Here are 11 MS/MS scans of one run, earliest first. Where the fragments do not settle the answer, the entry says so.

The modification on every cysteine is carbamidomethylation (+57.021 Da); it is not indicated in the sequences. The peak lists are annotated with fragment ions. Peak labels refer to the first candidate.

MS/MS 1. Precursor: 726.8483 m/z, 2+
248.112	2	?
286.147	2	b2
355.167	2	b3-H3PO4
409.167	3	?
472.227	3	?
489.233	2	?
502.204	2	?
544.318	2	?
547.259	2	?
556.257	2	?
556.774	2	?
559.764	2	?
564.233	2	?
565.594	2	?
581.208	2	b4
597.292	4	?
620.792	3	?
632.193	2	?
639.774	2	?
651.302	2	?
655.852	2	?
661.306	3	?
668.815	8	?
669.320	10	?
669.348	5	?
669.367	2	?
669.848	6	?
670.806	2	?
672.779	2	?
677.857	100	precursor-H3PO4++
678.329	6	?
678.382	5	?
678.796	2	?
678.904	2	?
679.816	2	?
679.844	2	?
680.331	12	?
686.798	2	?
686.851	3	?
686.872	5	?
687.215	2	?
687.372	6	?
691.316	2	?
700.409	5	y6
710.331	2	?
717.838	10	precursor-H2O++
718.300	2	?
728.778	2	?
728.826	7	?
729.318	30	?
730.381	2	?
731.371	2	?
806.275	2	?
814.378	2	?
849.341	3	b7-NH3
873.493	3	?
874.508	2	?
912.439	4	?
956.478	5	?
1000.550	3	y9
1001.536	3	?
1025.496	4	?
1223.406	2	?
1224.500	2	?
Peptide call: RES[Phospho]QTALVANQR
Conf.: 0.90
Theoretical neutral mass: 1451.6882 Da; Share of listed intensity explained: 38%; Bonds covered: 4 of 11; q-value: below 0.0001; From protein: Transmembrane protein 100 (TMEM100, Q9NV29); Precursor neutral mass: 1451.682 Da; Order not fixed by the main ion series: R1-E2, T5-A6, L7-R12

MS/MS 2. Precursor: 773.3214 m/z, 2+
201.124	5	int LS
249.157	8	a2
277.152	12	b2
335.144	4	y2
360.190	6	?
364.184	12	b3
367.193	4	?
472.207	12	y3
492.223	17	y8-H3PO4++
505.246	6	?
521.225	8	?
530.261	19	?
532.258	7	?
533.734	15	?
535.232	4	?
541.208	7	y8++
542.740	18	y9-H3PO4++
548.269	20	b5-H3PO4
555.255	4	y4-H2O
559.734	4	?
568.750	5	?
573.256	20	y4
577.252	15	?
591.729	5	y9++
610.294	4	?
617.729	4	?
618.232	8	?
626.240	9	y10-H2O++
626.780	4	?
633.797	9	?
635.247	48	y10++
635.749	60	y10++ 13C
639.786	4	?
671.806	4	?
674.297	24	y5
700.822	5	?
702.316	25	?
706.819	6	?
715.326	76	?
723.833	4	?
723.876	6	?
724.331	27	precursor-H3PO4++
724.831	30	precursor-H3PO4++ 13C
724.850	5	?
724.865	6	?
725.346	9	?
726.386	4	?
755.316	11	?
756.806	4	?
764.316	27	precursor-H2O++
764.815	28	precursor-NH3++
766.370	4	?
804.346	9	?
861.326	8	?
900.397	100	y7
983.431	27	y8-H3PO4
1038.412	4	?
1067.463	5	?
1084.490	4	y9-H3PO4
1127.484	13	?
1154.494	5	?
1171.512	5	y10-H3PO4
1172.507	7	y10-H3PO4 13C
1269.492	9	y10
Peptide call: YLSTT[Phospho]PETTHCR
Conf.: 0.99
Theoretical neutral mass: 1544.6331 Da; Share of listed intensity explained: 62%; Bonds covered: 8 of 11; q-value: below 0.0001; From protein: Zinc finger and BTB domain-containing protein 20 (ZBTB20, Q9HC78); Precursor neutral mass: 1544.628 Da; Order not fixed by the main ion series: Y1-L2, P6-E7, C11-R12

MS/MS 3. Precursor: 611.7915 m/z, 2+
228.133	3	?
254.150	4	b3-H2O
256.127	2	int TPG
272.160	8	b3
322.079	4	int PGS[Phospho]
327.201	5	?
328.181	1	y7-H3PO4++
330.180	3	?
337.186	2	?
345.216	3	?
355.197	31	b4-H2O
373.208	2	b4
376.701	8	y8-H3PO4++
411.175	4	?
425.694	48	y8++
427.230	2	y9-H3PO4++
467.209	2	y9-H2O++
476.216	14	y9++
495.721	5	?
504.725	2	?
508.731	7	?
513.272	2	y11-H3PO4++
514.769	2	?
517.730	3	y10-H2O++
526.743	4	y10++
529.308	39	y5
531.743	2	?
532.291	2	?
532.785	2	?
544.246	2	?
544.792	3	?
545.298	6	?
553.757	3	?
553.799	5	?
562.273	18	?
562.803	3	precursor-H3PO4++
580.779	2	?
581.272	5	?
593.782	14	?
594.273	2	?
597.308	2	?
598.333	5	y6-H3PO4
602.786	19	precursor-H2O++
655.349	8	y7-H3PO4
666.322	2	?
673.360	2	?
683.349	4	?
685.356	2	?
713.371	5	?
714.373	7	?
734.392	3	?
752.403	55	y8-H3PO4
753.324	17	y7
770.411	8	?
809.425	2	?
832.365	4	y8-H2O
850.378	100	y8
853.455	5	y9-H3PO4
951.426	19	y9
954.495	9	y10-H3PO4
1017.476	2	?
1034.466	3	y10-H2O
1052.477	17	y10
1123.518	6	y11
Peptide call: VATTPGS[Phospho]PSLGR
Conf.: 0.99
Theoretical neutral mass: 1221.5755 Da; Share of listed intensity explained: 76%; Bonds covered: 6 of 11; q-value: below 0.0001; From protein: Tensin-1 (TNS1, Q9HBL0); Precursor neutral mass: 1221.568 Da; Order not fixed by the main ion series: G6-S7, P8-R12

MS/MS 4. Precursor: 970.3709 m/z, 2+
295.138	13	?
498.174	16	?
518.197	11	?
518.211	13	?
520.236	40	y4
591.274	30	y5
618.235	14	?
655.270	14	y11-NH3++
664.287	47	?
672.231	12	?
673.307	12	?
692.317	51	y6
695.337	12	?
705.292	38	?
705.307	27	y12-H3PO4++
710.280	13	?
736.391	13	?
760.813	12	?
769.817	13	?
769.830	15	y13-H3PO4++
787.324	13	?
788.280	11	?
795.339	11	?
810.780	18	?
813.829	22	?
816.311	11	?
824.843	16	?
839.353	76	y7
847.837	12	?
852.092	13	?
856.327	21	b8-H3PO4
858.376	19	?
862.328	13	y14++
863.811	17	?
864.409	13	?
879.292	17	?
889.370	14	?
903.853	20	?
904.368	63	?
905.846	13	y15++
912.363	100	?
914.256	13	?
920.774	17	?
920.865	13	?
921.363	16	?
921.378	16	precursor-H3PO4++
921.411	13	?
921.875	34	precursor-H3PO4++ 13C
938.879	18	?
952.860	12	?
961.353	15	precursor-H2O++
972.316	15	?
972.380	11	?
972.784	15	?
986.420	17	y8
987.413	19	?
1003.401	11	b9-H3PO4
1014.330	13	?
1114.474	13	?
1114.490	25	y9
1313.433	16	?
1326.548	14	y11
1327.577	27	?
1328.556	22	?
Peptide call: ESSET[Phospho]PDQFM[Oxidation]TADETR
Conf.: 0.95
Theoretical neutral mass: 1938.7190 Da; Share of listed intensity explained: 33%; Bonds covered: 9 of 15; From protein: CD44 antigen (CD44, P16070); Precursor neutral mass: 1938.727 Da; Order not fixed by the main ion series: S3-T5, P6-D7, D13-R16

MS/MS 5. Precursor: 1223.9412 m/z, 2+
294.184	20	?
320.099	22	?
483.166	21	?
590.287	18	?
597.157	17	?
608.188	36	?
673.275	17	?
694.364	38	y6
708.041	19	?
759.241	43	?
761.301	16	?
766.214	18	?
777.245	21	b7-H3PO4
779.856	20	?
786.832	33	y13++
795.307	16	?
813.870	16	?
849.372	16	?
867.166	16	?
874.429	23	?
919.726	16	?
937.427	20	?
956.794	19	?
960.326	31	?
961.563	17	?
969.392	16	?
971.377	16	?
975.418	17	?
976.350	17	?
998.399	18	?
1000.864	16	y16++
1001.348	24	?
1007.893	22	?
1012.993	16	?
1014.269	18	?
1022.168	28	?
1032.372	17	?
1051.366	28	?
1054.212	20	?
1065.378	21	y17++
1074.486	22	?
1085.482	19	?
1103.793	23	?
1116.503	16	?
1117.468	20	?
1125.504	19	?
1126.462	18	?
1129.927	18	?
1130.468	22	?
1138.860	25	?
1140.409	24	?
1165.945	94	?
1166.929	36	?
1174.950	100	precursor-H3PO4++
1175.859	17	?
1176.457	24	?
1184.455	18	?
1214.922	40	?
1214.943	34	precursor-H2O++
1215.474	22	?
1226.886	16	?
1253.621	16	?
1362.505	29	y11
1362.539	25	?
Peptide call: DMAECST[Phospho]PLPEDCS[Phospho]PTHSPR
Conf.: 0.45
Other candidates: DMAECS[Phospho]TPLPEDCS[Phospho]PTHSPR, probability 0.40
From protein: A-kinase anchor protein 13 (AKAP13, Q12802); Precursor neutral mass: 2445.868 Da

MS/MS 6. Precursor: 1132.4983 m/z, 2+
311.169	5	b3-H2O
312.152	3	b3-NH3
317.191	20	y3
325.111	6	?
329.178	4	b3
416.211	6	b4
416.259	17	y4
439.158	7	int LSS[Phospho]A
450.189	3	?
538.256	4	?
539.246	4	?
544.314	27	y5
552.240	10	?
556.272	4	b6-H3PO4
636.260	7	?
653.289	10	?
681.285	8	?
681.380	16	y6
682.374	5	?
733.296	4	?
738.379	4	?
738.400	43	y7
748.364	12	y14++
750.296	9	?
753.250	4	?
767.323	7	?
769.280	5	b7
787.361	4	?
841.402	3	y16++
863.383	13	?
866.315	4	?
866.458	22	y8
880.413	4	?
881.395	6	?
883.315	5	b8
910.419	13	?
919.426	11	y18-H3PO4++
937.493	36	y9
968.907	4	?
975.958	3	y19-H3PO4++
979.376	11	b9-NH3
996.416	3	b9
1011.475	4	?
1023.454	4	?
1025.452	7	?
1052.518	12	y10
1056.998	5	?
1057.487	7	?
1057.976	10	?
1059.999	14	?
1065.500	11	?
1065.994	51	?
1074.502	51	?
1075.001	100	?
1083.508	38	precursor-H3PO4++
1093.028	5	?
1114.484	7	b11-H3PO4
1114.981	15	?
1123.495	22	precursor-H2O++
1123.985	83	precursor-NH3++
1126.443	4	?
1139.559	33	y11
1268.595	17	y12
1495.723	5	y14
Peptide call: QSLSS[Phospho]ADNLESDAQGHQVAAR
Conf.: 0.80
Other candidates: QSLS[Phospho]SADNLESDAQGHQVAAR, probability 0.15
From protein: Brefeldin A-inhibited guanine nucleotide-exchange protein 2 (ARFGEF2, Q9Y6D5); Precursor neutral mass: 2262.982 Da

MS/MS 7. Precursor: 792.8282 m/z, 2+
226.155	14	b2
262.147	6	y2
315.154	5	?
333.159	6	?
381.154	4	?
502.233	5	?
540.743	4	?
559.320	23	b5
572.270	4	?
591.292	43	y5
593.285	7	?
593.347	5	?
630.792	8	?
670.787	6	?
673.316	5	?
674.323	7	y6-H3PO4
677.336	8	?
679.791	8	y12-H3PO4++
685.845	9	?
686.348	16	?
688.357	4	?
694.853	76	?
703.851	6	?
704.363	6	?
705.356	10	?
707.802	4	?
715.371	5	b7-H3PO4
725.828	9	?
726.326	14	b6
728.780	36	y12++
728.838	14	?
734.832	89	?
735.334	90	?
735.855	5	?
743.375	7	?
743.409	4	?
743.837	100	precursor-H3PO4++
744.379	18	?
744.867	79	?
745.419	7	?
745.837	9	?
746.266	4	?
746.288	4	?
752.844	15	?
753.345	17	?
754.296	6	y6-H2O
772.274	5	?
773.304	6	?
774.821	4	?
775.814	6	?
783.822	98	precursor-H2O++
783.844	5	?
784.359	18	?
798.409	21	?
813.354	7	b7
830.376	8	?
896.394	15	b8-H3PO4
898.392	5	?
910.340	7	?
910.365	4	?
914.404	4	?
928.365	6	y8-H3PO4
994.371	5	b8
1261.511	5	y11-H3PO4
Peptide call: KPFSVS[Phospho]ST[Phospho]PTMSR
Conf.: 0.85
Other candidates: KPFSVSS[Phospho]T[Phospho]PTMSR, probability 0.10
Theoretical neutral mass: 1583.6456 Da; Share of listed intensity explained: 38%; Bonds covered: 7 of 12; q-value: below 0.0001; From protein: TATA element modulatory factor (TMF1, P82094); Precursor neutral mass: 1583.642 Da; Order not fixed by the main ion series: F3-V5, P9-M11, S12-R13

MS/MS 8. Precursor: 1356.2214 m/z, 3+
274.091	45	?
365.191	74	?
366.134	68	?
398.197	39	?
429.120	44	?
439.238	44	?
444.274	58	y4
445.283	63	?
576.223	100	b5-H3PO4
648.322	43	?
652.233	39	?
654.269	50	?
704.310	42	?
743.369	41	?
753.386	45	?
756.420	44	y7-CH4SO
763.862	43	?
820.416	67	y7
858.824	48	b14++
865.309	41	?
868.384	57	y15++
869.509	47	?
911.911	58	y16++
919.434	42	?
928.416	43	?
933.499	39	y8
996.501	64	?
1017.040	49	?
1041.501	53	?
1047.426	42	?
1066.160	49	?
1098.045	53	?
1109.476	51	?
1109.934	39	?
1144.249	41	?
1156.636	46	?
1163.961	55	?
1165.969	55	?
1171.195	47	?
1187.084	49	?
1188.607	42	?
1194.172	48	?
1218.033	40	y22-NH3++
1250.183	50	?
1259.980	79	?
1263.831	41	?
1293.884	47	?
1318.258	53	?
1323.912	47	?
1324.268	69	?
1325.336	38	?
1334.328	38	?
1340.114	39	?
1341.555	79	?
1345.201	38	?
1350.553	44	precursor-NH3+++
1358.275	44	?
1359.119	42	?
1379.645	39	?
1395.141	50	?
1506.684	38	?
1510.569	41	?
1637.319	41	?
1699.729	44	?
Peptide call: YVES[Phospho]DDEKPLDDETVNEDASNENSENDITM[Oxidation]QSLPK
Conf.: 0.40
Other candidates: YVESDDEKPLDDETVNEDASNENS[Phospho]ENDITM[Oxidation]QSLPK, probability 0.15
Precursor neutral mass: 4065.642 Da

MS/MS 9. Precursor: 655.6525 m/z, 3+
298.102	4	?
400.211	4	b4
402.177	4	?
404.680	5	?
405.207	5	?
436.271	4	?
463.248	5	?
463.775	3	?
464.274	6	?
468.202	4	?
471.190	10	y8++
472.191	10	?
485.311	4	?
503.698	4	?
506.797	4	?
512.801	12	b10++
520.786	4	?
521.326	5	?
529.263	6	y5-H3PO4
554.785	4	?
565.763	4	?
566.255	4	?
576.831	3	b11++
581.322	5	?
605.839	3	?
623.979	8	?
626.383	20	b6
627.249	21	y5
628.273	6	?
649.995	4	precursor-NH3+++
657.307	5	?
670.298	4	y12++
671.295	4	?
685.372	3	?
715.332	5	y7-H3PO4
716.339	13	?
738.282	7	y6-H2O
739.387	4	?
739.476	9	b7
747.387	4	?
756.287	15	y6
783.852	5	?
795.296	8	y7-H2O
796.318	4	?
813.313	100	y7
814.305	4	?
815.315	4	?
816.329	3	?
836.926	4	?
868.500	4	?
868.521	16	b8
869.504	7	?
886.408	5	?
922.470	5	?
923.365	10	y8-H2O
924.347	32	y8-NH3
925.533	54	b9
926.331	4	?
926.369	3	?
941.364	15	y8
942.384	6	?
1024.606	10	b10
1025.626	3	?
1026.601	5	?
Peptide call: KGVDLLLEGVQGESS[Phospho]PTR
Conf.: 0.80
Other candidates: KGVDLLLEGVQGESSPT[Phospho]R, probability 0.10; KGVDLLLEGVQGES[Phospho]SPTR, probability 0.05
From protein: Ribosomal protein S6 kinase delta-1 (RPS6KC1, Q96S38); Precursor neutral mass: 1963.936 Da

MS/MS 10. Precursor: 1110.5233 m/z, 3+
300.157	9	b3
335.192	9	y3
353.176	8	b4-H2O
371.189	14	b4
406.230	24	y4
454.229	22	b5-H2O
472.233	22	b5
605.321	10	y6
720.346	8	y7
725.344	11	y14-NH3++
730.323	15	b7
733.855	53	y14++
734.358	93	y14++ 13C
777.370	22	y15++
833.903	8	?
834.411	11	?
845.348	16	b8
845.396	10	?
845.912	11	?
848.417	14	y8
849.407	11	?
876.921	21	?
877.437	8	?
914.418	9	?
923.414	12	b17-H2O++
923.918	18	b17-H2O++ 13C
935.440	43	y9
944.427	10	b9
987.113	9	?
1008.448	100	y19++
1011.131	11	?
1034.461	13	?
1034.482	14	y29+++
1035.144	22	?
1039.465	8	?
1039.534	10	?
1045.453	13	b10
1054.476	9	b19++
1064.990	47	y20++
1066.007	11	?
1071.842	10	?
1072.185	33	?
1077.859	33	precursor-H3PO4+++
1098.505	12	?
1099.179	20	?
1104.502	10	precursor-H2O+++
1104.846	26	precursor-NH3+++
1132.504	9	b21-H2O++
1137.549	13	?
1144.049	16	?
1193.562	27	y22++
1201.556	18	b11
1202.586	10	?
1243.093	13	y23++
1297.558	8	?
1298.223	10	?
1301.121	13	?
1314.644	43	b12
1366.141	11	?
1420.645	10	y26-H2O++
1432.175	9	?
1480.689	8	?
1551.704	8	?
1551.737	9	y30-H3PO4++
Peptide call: EVAATEEDVTRLPS[Phospho]PTSPFSSLSQDQAATSK
Conf.: 0.80
Other candidates: EVAATEEDVTRLPSPTS[Phospho]PFSSLSQDQAATSK, probability 0.15
From protein: LIM domain only protein 7 (LMO7, Q8WWI1); Precursor neutral mass: 3328.548 Da

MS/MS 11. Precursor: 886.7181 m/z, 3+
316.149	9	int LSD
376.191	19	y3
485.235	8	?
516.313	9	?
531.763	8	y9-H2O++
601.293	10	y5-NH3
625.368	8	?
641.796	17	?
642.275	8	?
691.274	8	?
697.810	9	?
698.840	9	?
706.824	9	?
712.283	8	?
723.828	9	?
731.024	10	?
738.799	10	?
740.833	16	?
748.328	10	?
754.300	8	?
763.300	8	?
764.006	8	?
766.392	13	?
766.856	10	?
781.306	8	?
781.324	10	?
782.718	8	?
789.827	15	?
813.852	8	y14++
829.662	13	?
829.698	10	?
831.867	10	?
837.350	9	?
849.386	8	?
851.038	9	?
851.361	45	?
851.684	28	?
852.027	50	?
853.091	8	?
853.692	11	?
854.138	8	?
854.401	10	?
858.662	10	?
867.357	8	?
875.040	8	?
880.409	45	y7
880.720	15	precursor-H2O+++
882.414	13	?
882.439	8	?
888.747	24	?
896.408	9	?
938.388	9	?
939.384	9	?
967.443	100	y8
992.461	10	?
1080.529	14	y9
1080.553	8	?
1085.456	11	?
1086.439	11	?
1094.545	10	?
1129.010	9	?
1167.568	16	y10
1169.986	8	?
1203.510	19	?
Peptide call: GPVPGDLS[Phospho]QTSEDQSLSDFEISNR
Conf.: 0.65
Other candidates: GPVPGDLSQTS[Phospho]EDQSLSDFEISNR, probability 0.15; GPVPGDLSQT[Phospho]SEDQSLSDFEISNR, probability 0.10
From protein: Sorting nexin-29 (SNX29, Q8TEQ0); Precursor neutral mass: 2657.132 Da

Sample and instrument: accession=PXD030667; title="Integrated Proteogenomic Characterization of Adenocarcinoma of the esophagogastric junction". The sample originates from Homo sapiens. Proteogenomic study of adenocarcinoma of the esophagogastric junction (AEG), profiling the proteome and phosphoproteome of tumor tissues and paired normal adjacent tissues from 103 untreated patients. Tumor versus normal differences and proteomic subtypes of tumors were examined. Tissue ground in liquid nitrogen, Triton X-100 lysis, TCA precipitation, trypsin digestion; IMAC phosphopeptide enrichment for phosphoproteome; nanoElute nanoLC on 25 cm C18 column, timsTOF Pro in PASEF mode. Proteins were digested with trypsin.